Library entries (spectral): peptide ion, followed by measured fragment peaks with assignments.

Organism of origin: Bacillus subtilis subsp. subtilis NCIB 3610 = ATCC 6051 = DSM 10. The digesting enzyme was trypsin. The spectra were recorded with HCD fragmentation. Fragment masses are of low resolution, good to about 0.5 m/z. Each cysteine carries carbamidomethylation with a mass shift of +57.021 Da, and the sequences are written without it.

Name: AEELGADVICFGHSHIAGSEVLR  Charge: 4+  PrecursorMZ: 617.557
201.03 40 = b2, 202.09 7, 212.19 10,
215.18 14, 225.12 7, 234.15 10,
244.10 13, 249.16 100, 250.12 51,
251.16 12, 277.10 49, 278.09 21,
279.11 7, 311.19 10, 315.22 9,
330.20 16 = b3, 343.13 9, 346.10 37,
347.10 27, 364.13 34, 365.13 25,
366.16 7, 379.23 19, 412.19 8,
431.11 8, 432.13 9, 436.46 7,
446.27 7, 459.11 11, 460.16 10,
468.14 10, 493.14 8, 494.20 8,
512.15 7, 519.10 6, 561.47 10,
602.99 10, 608.56 12, 610.35 7,
631.84 9 = y12++ or b12++, 660.28 11 = y6, 675.94 17 = y19+++,
705.46 20 = y13++, 731.24 16 = y7, 732.03 6,
756.32 56, 757.34 97, 758.39 74,
785.79 48 = y14++, 841.91 22 = y15++, 842.67 19,
844.26 7, 870.27 15, 871.33 14,
920.27 8, 921.39 12, 949.13 7 = y17++,
949.87 8, 956.32 14, 957.46 86,
958.60 95, 1013.39 14 = y19++, 1034.36 11,
1121.81 16
Confidence: 0.99